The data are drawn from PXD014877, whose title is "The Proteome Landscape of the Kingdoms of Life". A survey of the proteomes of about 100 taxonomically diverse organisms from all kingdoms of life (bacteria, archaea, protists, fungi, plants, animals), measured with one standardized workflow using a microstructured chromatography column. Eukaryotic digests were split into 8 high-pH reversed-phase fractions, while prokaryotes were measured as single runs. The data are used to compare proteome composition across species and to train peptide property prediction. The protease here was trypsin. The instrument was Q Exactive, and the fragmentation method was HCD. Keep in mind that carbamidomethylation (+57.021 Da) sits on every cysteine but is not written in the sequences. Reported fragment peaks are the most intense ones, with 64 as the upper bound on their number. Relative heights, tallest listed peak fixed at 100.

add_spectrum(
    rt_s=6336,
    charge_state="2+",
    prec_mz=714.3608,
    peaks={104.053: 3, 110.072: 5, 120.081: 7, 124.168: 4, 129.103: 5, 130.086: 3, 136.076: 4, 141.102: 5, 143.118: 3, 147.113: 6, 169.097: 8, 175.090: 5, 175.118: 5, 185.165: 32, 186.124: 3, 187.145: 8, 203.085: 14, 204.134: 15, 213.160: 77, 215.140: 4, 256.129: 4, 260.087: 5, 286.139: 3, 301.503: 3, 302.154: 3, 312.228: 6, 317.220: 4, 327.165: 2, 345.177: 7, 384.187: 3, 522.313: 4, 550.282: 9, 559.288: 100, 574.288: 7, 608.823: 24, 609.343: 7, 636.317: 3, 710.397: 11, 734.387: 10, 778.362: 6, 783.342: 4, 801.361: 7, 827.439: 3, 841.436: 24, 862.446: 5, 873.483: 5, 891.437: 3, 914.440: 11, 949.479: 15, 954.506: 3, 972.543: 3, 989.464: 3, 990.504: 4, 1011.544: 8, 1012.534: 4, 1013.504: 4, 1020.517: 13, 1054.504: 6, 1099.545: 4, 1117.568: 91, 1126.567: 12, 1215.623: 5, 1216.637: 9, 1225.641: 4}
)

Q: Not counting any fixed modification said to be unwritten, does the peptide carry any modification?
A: Modifications to report: none.

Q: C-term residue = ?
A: Arginine, i.e. R.

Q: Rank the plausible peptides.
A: MAVDGIMTSPIHR
Conf.: firm, 99%
Other possibilities: nothing close

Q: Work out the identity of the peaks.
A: y1 175.118, y4 522.313, y5 609.343, y6 710.397, y7 841.436, y8 954.506, y9 1011.544, y10 1126.567, y11 1225.641, b2 203.085, b3 302.154, b8-H2O 801.361, a2 175.090, imm M 104.053, imm H 110.072
Another precursor seems to contribute: LVVPASQCGSLIGK [z=2] - y1 147.113, y2 204.134, b2 213.160, b3 312.228, y3 317.220, y7 734.387, y8 862.446, y9 949.479, y10 1020.517, y11 1117.568, y12 1216.637